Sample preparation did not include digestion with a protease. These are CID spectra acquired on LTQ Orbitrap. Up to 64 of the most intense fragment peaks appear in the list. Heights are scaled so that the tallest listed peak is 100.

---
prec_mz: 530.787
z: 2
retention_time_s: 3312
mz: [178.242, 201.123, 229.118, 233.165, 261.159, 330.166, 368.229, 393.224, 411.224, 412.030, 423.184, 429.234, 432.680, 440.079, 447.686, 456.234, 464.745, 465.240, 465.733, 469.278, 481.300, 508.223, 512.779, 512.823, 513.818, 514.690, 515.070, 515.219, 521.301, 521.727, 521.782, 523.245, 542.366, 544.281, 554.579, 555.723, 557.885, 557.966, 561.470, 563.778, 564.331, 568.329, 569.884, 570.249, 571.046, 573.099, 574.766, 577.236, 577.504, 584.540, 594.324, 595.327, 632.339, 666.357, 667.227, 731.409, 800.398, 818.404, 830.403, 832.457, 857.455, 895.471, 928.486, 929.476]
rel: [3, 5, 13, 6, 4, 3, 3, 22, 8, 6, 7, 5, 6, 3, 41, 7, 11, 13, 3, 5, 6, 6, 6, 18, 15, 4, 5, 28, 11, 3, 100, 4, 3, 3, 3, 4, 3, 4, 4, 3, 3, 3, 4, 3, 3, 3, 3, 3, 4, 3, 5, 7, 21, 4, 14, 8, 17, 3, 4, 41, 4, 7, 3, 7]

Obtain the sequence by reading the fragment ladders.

The precursor appears at m/z 530.787 with charge 2+; its neutral mass is 1059.559 Da.

From a start of water plus a proton (19.018), the y ions read from the C-terminal end:
y 368.229: +349.211 = a gap, left open
y 469.278: +101.049 = T
y 632.339: +163.061 = Y
y 731.409: +99.070 = V
y 832.457: +101.048 = T
Last y ion to MH+: 228.11 = tentatively D + L/I, or E + V, or M + P, order unknown

b ions read from the N-terminal end; the starting point is a proton (1.007):
b2 229.118: +228.111 = tentatively D + L/I, or E + V, or M + P, order unknown
b3 330.166: +101.048 = T
b4 429.234: +99.068 = V
b 830.403: +401.169 = a gap, left open
b 929.476: +99.073 = V
From the last b ion to the whole peptide (MH+ - H2O): 113.08 = L/I

Given the precursor mass, the b ion at 830.403 and the y ion at 368.229 break bonds that are 137.06 apart: H

From these steps alone: (228.111 Da)TVYTHVL. Any L could be I.

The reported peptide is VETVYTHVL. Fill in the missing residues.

The gap of 228.111 is VE, calculated 228.111.
The peptide's calculated mass is 1059.560 Da.

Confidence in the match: almost certain, 99%
Assigned peaks:
| m/z | ion |
|---|---|
| 201.123 | a(2) |
| 229.118 | b(2) |
| 330.166 | b(3) |
| 368.229 | y(3) |
| 411.224 | b(4)-H2O |
| 429.234 | b(4) |
| 456.234 | b(8)-H2O^2 |
| 465.240 | b(8)^2 |
| 469.278 | y(4) |
| 521.782 | prec-H2O^2 |
| 632.339 | y(5) |
| 731.409 | y(6) |
| 830.403 | b(7) |
| 832.457 | y(7) |
| 929.476 | b(8) |